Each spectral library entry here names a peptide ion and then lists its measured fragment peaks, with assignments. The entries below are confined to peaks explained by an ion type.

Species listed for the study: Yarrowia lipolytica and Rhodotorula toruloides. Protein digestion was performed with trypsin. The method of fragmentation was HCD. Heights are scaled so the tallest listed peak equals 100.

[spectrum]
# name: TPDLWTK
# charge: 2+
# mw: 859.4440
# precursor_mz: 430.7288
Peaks
MZ=129.101|INT=5 "y(1)-H2O"
MZ=130.085|INT=3 "y(1)-NH3"
MZ=147.112|INT=6 "y(1)"
MZ=159.091|INT=3 "W immonium"
MZ=171.111|INT=11 "a(2)"
MZ=181.096|INT=1 "b(2)-H2O"
MZ=185.091|INT=2 "internal-PD-CO"
MZ=199.106|INT=5 "b(2)"
MZ=213.086|INT=6 "internal-PD"
MZ=230.149|INT=2 "y(2)-H2O"
MZ=248.159|INT=8 "y(2)"
MZ=288.133|INT=1 "internal-WT"
MZ=296.122|INT=1 "b(3)-H2O"
MZ=314.134|INT=3 "b(3)"
MZ=326.169|INT=5 "internal-PDL"
MZ=371.199|INT=3 "y(6)-H2O(2+)"
MZ=380.204|INT=100 "y(6)(2+)"
MZ=399.221|INT=1 "a(4)"
MZ=415.197|INT=1 "internal-DLW"
MZ=421.722|INT=6 "precursor-H2O(2+)"
MZ=427.219|INT=2 "b(4)"
MZ=434.238|INT=8 "y(3)"
MZ=512.251|INT=2 "internal-PDLW"
MZ=516.244|INT=1 "internal-DLWT"
MZ=547.322|INT=12 "y(4)"
MZ=585.303|INT=1 "a(5)"
MZ=595.284|INT=2 "b(5)-H2O"
MZ=613.297|INT=3 "b(5)"
MZ=644.339|INT=1 "y(5)-H2O"
MZ=662.349|INT=33 "y(5)"
MZ=741.393|INT=1 "y(6)-H2O"
MZ=759.402|INT=26 "y(6)"
Probability correct: 99%

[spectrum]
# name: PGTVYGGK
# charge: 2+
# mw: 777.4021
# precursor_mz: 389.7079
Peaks
MZ=127.085|INT=12 "a(2)"
MZ=129.101|INT=19 "y(1)-H2O"
MZ=130.085|INT=9 "y(1)-NH3"
MZ=136.074|INT=7 "Y immonium"
MZ=147.112|INT=11 "y(1)"
MZ=155.080|INT=22 "b(2)"
MZ=173.127|INT=4 "internal-TV-CO"
MZ=186.122|INT=6 "y(2)-H2O"
MZ=187.106|INT=2 "y(2)-NH3"
MZ=201.122|INT=2 "internal-TV"
MZ=204.133|INT=15 "y(2)"
MZ=238.117|INT=8 "b(3)-H2O"
MZ=240.133|INT=14 "internal-GTV-H2O"
MZ=243.144|INT=2 "y(3)-H2O"
MZ=256.128|INT=13 "b(3)"
MZ=258.143|INT=3 "internal-GTV"
MZ=261.154|INT=40 "y(3)"
MZ=278.112|INT=2 "internal-YGG"
MZ=327.202|INT=5 "a(4)"
MZ=332.174|INT=3 "y(7)-H2O(2+)"
MZ=337.186|INT=5 "b(4)-H2O"
MZ=355.196|INT=5 "b(4)"
MZ=380.702|INT=27 "precursor-H2O(2+)"
MZ=406.208|INT=2 "y(4)-H2O"
MZ=424.218|INT=54 "y(4)"
MZ=523.286|INT=17 "y(5)"
MZ=606.323|INT=2 "y(6)-H2O"
MZ=624.333|INT=24 "y(6)"
MZ=663.344|INT=20 "y(7)-H2O"
MZ=681.355|INT=100 "y(7)"
Probability correct: 99%

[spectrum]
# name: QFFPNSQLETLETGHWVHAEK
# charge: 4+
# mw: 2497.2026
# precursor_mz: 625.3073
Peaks
MZ=120.080|INT=72 "F immonium"
MZ=129.101|INT=15 "y(1)-H2O"
MZ=147.112|INT=15 "y(1)"
MZ=215.138|INT=15 "internal-TL"
MZ=243.133|INT=12 "internal-LE"
MZ=276.133|INT=22 "b(2)"
MZ=423.202|INT=24 "b(3)"
MZ=597.289|INT=29 "y(10)(2+)"
MZ=634.295|INT=19 "b(5)"
MZ=653.828|INT=22 "y(11)(2+)"
MZ=692.678|INT=19 "y(18)(3+)"
MZ=704.352|INT=69 "y(12)(2+)"
MZ=759.869|INT=28 "y(13)-H2O(2+)"
MZ=768.875|INT=100 "y(13)(2+)"
MZ=825.416|INT=70 "y(14)(2+)"
MZ=849.387|INT=15 "b(7)"
MZ=963.487|INT=13 "y(8)"
MZ=1064.530|INT=13 "y(9)"
Probability correct: 99%

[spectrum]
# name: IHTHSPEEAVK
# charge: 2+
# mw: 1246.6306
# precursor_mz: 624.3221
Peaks
MZ=110.071|INT=7 "H immonium"
MZ=130.087|INT=5 "y(1)-NH3"
MZ=147.112|INT=10 "y(1)"
MZ=223.154|INT=9 "a(2)"
MZ=246.183|INT=8 "y(2)"
MZ=251.150|INT=58 "b(2)"
MZ=334.191|INT=7 "b(3)-H2O"
MZ=352.199|INT=19 "b(3)"
MZ=466.222|INT=7 "b(8)(2+)"
MZ=499.256|INT=13 "y(9)(2+)"
MZ=501.738|INT=17 "b(9)(2+)"
MZ=558.781|INT=19 "y(10)-H2O(2+)"
MZ=567.784|INT=23 "y(10)(2+)"
MZ=615.322|INT=100 "precursor-H2O(2+)"
MZ=672.358|INT=14 "y(6)"
MZ=759.396|INT=25 "y(7)"
MZ=896.455|INT=39 "y(8)"
MZ=979.497|INT=12 "y(9)-H2O"
MZ=997.503|INT=73 "y(9)"
MZ=1002.473|INT=12 "b(9)"
MZ=1101.551|INT=10 "b(10)"
Probability correct: 99%